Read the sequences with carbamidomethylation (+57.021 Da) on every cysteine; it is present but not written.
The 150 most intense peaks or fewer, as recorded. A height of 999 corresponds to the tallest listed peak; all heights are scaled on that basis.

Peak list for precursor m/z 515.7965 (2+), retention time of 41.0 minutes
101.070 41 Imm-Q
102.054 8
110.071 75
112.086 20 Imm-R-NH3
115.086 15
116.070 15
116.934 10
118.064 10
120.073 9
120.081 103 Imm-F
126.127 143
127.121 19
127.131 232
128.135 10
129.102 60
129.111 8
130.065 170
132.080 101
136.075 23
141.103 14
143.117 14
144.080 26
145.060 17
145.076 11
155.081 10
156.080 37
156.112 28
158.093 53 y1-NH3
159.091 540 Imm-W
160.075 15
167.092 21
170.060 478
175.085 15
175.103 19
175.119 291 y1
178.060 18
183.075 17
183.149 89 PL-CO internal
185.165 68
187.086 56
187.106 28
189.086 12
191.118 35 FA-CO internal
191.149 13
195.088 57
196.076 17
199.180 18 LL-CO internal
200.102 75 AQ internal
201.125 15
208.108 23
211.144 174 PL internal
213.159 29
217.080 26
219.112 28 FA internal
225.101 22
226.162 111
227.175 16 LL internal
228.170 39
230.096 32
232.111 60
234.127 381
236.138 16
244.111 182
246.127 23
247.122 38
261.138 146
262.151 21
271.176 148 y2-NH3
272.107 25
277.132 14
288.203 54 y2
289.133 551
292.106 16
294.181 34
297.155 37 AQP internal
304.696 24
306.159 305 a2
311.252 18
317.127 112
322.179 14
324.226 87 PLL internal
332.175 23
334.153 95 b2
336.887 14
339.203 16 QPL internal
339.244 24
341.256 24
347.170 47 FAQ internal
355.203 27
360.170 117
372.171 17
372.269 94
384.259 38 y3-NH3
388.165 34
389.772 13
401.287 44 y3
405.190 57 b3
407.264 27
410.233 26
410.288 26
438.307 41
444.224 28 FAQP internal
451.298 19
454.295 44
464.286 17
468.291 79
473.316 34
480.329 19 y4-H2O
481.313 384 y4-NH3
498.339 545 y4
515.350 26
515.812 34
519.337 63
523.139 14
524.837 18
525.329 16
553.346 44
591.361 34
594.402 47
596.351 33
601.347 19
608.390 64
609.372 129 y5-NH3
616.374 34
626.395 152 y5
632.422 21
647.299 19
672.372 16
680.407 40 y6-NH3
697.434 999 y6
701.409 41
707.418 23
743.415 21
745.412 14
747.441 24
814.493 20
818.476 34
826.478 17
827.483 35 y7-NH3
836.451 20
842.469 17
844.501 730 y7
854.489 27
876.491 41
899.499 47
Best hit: WFAQPLLR
Match probability: 99%
Modifications: none; Theoretical neutral mass: 1029.5760 Da; Mass error: +2.4 ppm; Explained intensity: 50%; Backbone bonds with an ion: 7 of 7; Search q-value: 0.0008; Protein match: biotin carboxylase (KCV87_34620, A0AA45R489); Location: 881-888; Protein's organism: Actinosynnema pretiosum; Observed mass: 1029.578 Da; Order taken from the database: none

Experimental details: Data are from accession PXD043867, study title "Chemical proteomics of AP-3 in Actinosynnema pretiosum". Taxon: Actinosynnema pretiosum. The study asks which proteins of the ansamitocin P-3 (AP-3) producer Actinosynnema pretiosum bind its own product. Cell lysates were photo-crosslinked with an AP-3-derived diazirine-alkyne probe (QG-YNE) or a control probe lacking AP-3 (dead-YNE), enriched on streptavidin, and compared by TMT 2-plex in three assays with different UV exposure times. Recorded for this sample: strain: ATCC 31280; material: mycelium cell lysate; genotype: wild type; extract: photoaffinity probe pull-down, streptavidin enrichment; tmt mix: dead-YNE control probe (126) and QG-YNE AP-3 probe (127). Cleaved with trypsin. Mass spectrometer Orbitrap Fusion Lumos, fragmentation HCD.